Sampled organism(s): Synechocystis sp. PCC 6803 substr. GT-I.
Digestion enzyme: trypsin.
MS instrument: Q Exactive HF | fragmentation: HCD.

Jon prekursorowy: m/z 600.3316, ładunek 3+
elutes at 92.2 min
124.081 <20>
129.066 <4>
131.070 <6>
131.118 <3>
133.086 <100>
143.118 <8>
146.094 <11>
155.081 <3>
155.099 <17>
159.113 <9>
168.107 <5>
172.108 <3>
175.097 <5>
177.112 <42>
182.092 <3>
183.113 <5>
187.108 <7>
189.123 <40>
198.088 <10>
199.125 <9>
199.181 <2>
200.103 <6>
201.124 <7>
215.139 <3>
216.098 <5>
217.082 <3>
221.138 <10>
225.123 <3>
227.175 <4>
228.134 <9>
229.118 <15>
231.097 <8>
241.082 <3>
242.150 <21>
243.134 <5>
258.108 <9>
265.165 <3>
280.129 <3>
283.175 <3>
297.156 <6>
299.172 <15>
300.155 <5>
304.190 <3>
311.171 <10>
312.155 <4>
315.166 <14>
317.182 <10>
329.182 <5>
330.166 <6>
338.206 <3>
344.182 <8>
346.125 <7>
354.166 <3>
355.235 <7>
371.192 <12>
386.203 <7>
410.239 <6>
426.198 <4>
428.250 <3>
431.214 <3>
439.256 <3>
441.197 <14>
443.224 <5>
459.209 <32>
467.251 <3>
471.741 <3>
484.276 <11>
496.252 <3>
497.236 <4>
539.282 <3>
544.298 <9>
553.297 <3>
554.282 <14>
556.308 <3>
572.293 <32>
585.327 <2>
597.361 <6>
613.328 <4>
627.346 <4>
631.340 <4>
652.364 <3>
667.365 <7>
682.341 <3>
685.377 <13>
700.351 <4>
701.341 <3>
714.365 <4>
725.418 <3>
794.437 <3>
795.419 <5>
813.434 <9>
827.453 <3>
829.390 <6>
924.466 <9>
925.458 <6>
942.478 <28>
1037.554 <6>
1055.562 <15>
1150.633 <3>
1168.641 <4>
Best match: LDTEILQEILQSVQAV (prob. 99%)
Modifications: none | Theoretical neutral mass: 1797.9724 Da | Error: +0.3 ppm | Share of listed intensity explained: 47% | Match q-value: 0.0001 | Precursor neutral mass: 1797.973 Da
Matched peaks: 189.123: y2 | 317.182: y3 | 631.340: y6 | 229.118: b2 | 330.166: b3 | 459.209: b4 | 572.293: b5 | 685.377: b6 | 813.434: b7 | 942.478: b8 | 1055.562: b9 | 1168.641: b10 | 299.172: y3-H2O | 300.155: y3-NH3 | 613.328: y6-H2O | 312.155: b3-H2O | 441.197: b4-H2O | 554.282: b5-H2O | 667.365: b6-H2O | 795.419: b7-H2O | 924.466: b8-H2O | 925.458: b8-NH3 | 1037.554: b9-H2O | 1150.633: b10-H2O | 201.124: a2 | 431.214: a4 | 544.298: a5 | 297.156: internal QSV-H2O | 311.171: internal LQS-H2O | 315.166: internal QSV | 329.182: internal LQS | 344.182: internal TEI | 346.125: internal DTE | 355.235: internal ILQ | 371.192: internal LQE | 386.203: internal SVQA | 428.250: internal LQSV | 443.224: internal QSVQ | 484.276: internal EILQ